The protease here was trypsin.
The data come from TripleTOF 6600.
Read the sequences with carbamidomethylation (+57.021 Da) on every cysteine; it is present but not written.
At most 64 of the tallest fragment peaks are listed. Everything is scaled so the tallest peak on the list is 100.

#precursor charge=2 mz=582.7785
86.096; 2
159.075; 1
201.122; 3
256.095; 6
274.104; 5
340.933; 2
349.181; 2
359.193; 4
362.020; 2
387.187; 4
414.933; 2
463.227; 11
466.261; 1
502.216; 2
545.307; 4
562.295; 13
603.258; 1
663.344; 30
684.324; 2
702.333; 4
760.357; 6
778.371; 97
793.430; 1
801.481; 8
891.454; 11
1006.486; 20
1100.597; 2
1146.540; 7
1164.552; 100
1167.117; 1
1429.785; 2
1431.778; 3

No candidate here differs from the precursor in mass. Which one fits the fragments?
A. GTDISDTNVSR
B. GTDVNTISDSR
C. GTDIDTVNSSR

C

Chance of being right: 99%
Peak annotations: 349.18 [y3], 463.23 [y4], 562.30 [y5], 663.34 [y6], 778.37 [y7], 891.45 [y8], 1006.49 [y9], 159.08 [b2], 274.10 [b3], 387.19 [b4], 502.22 [b5], 603.26 [b6], 702.33 [b7], 760.36 [y7-H2O], 256.10 [b3-H2O], 684.32 [b7-H2O], 359.19 [a4], 1164.55 [parent], 201.12 [int TV], 86.10 [imm L/I]